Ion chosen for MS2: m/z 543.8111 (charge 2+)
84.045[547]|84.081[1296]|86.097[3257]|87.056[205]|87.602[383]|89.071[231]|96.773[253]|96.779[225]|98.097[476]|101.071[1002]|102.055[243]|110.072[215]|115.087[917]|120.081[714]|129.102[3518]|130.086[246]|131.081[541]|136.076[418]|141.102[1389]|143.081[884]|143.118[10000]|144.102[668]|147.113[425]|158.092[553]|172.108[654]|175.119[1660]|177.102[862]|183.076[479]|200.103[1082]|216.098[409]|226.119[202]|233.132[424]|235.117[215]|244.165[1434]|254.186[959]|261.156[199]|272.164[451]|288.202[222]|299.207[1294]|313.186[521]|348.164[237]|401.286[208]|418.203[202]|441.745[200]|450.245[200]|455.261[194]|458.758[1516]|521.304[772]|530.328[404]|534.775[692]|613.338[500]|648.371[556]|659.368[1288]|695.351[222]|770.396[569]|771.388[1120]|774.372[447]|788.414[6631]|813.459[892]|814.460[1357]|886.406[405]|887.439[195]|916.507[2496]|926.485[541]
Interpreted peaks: 175.119: y1 +R, 288.202: y2 +L, 401.286: y3 +L, 530.328: y4 +E, 659.368: y5 +E, 788.414: y6 +E, 916.507: y7 +K, 458.758: y7^2+, 299.207: b2 +[Carbamidomethyl]-IK, 158.092: y1-NH3, 770.396: y6-H2O, 771.388: y6-NH3, 450.245: y7-NH3^2+, 143.118: a1, 84.045: imm. E-H2O, 84.081: imm. K-NH3, 86.097: imm. L/I, 102.055: imm. E
Sequences that fit:
#1 [Carbamidomethyl]-IKEEELLR, probability 80%
Observed mass: 1085.608 Da

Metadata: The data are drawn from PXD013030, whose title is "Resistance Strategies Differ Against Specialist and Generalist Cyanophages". The sample: organism: Synechococcus; treatment: cyanophage infection. The proteins had been digested by trypsin. Fragmentation was carried out by HCD, with Q Exactive as the instrument.